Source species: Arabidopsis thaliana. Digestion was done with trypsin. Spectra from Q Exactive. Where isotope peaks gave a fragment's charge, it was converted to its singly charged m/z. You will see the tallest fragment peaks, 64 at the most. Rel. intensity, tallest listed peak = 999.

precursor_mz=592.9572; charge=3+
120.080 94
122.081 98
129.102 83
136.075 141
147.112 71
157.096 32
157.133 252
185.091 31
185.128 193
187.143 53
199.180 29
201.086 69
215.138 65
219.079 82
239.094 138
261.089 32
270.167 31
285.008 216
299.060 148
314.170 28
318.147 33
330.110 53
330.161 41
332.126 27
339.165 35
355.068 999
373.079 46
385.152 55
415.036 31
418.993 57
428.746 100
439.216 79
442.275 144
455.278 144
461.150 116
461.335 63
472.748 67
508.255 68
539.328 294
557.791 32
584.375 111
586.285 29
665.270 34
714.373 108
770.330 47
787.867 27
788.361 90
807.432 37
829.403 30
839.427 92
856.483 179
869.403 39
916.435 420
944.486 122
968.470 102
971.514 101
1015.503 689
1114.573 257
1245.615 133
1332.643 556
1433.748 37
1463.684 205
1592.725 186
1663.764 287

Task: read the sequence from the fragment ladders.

The precursor at m/z 592.9572 with charge 3+ has a neutral mass of 1775.850 Da.

From the C-terminus, the y series, with water plus one proton (19.018) as its origin:
y1 147.112: +128.094 = K
y3 439.216: +292.104 = perhaps E + Y (order unknown)
y4 586.285: +147.069 = F
y5 714.373: +128.088 = K
y6 829.403: +115.030 = D
y7 916.435: +87.032 = S
y8 1015.503: +99.068 = V
y9 1114.573: +99.070 = V
y10 1245.615: +131.042 = M
y11 1332.643: +87.028 = S
y12 1463.684: +131.041 = M
y13 1592.725: +129.041 = E
y14 1663.764: +71.039 = A
How far from the last y ion to MH+? 113.09 = L/I

b-ion ladder, read starting at the N-terminus, from a single proton (1.007):
b2 185.128: +184.121 = perhaps A + L/I (order unknown)
b3 314.170: +129.042 = E

Sequence with mass gaps: LAEMSMVVSDKF[gap 292.104]K. Leu and Ile weigh the same, so both are written L.

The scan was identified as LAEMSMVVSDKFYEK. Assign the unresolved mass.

YE weighs 292.106, for the gap of 292.104.
Peptide mass: 1775.847 Da (calculated).

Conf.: very high, 99%
Peak identities: Imm-F 120.080, y1-H2O 129.102, Imm-Y 136.075, y1 147.112, a2 157.133, b2 185.128, internal AE 201.086, internal MS 219.079, internal EM 261.089, b3 314.170, internal SMV 318.147, internal AEM 332.126, y3 439.216, y8^2 508.255, y9^2 557.791, y4 586.285, y5 714.373, y13-H2O^2 787.867, y6 829.403, y7 916.435, y8 1015.503, y9 1114.573, y10 1245.615, y11 1332.643, y12 1463.684, y13 1592.725, y14 1663.764